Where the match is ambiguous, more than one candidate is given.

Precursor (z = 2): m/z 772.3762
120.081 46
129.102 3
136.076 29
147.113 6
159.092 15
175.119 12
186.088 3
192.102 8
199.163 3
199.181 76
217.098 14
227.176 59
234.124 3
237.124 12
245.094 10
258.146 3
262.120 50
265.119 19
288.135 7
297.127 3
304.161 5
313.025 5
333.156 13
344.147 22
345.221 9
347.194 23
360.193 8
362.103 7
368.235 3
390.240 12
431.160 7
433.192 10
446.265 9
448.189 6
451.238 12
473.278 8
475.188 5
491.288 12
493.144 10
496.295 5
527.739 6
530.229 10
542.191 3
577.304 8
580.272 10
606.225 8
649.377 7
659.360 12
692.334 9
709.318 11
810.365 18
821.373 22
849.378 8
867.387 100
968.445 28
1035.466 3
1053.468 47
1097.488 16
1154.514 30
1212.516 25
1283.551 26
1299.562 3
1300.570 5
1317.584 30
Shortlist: {"LIYTWGTEEFER": "99%"}
Modified residues: none
Share of listed intensity explained: 58%
Bond coverage: 9 of 11
Protein: Cytochrome b-c1 complex subunit 8 (UQCRQ, O14949)
Protein positions: 58-69
Order not shown by the fragments: E9-F10
Annotation:
120.081 46 imm(F)
129.102 3 n/a
136.076 29 imm(Y)
147.113 6 n/a
159.092 15 imm(W)
175.119 12 y1
186.088 3 n/a
192.102 8 n/a
199.163 3 n/a
199.181 76 a2
217.098 14 n/a
227.176 59 b2
234.124 3 n/a
237.124 12 int YT-CO
245.094 10 n/a
258.146 3 n/a
262.120 50 n/a
265.119 19 int YT
288.135 7 int TW
297.127 3 n/a
304.161 5 y2
313.025 5 n/a
333.156 13 n/a
344.147 22 n/a
345.221 9 n/a
347.194 23 n/a
360.193 8 n/a
362.103 7 n/a
368.235 3 n/a
390.240 12 b3
431.160 7 n/a
433.192 10 n/a
446.265 9 n/a
448.189 6 n/a
451.238 12 n/a
473.278 8 b4-H2O
475.188 5 n/a
491.288 12 b4
493.144 10 n/a
496.295 5 n/a
527.739 6 n/a
530.229 10 n/a
542.191 3 n/a
577.304 8 n/a
580.272 10 y4
606.225 8 n/a
649.377 7 n/a
659.360 12 b5-H2O
692.334 9 n/a
709.318 11 y5
810.365 18 y6
821.373 22 n/a
849.378 8 y7-H2O
867.387 100 y7
968.445 28 n/a
1035.466 3 y8-H2O
1053.468 47 y8
1097.488 16 n/a
1154.514 30 y9
1212.516 25 n/a
1283.551 26 n/a
1299.562 3 y10-H2O
1300.570 5 n/a
1317.584 30 y10

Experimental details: The biological material was derived from Homo sapiens. Fragmentation type: HCD.